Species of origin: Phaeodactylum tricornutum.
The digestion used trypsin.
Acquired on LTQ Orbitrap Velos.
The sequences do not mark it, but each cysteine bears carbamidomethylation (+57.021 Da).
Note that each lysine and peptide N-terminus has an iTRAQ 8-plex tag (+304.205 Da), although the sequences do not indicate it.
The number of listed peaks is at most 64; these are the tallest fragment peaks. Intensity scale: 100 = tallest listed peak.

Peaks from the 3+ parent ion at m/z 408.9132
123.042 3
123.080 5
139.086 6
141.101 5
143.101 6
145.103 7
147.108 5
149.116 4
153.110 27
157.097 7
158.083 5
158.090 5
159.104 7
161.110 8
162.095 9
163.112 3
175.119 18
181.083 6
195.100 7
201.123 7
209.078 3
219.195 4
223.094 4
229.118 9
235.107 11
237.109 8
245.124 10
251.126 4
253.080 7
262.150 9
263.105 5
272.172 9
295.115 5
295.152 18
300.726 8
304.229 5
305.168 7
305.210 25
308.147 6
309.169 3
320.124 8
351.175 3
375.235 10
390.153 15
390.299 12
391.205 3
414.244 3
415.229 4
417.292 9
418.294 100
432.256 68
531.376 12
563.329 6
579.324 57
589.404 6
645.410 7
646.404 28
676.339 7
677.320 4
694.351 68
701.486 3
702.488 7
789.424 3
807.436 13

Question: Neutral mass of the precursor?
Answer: It comes to 1223.718 Da, via (m/z − 1.00728) × 3.

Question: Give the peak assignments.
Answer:
| m/z | ion |
|---|---|
| 175.12 | y1 |
| 262.15 | y2 |
| 375.24 | y3 |
| 432.26 | y4 |
| 579.32 | y5 |
| 694.35 | y6 |
| 807.44 | y7 |
| 418.29 | b1 |
| 531.38 | b2 |
| 646.40 | b3 |
| 158.09 | y1-17 |
| 245.12 | y2-17 |
| 414.24 | y4-18 |
| 415.23 | y4-17 |
| 676.34 | y6-18 |
| 677.32 | y6-17 |
| 789.42 | y7-18 |
| 390.30 | a1 |
| 201.12 | int(LS) |
| 229.12 | int(ID) |
| 320.12 | int(DFG) |
| 305.21 | cleaved tag |

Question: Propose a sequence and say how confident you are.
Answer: IIDFGLSR
Estimated probability: 99%

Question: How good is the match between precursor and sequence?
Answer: m/z (calc) = 408.9133; error = -0.2 ppm.